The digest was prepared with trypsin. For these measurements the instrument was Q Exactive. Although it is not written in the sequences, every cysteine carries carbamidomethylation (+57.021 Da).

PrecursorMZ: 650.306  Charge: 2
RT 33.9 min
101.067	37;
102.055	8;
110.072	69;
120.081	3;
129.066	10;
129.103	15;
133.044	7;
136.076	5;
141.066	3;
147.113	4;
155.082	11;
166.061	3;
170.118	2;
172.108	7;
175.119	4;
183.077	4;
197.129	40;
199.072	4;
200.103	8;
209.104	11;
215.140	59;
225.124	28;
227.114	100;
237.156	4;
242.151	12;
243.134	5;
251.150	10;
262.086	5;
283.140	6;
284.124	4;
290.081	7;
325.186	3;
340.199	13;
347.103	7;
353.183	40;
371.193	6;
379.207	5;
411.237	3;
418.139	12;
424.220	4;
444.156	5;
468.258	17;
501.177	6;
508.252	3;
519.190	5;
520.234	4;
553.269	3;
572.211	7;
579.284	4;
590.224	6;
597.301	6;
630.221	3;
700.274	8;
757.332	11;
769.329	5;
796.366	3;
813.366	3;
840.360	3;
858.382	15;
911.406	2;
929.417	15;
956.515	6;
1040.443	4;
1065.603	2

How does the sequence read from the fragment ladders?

The precursor sits at m/z 650.306 with charge 2+, so the neutral mass is 1298.597 Da.

y series, C-terminal end first, starting from the mass of water plus a proton (19.018):
y2 227.114: +208.096 = a gap that fits A + H (order open)
y3 340.199: +113.085 = L/I
y4 411.237: +71.038 = A
y5 468.258: +57.021 = G
y6 597.301: +129.043 = E
y7 757.332: +160.031 = C(+57.02)
y8 858.382: +101.050 = T
y9 929.417: +71.035 = A
How far from the last y ion to MH+? 370.19 = residues left unassigned

b ions, from the N-terminus, starting at a proton (1.007):
b2 243.134: +242.127 = a gap that fits E + L/I, or K + N (order open)
b3 371.193: +128.059 = Q

Together the steps give <242.127>QATCEGAL<208.096>, with each open stretch written as its mass. Leu and Ile weigh the same, so both are written L.

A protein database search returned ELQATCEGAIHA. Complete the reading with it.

242.127: EL, 242.127 by calculation
208.096: HA, 208.096 by calculation
The whole peptide comes to 1298.593 Da, against 1298.597 measured.

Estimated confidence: almost certain
Peak annotations:
- 102.06: a1
- 110.07: imm H
- 129.07: int GA
- 133.04: imm C(cam)
- 172.11: int QA-CO
- 200.10: int QA
- 209.10: y2-H2O
- 215.14: a2
- 225.12: b2-H2O
- 227.11: y2
- 242.15: int LQ
- 243.13: b2
- 251.15: int IH
- 262.09: int TC
- 290.08: int CE
- 340.20: y3
- 347.10: int CEG
- 353.18: b3-H2O
- 371.19: b3
- 379.21: int GAIH
- 411.24: y4
- 418.14: int CEGA
- 424.22: b4-H2O
- 468.26: y5
- 520.23: y10-H2O 2+
- 597.30: y6
- 757.33: y7
- 858.38: y8
- 911.41: y9-H2O
- 929.42: y9
- 1040.44: y10-NH3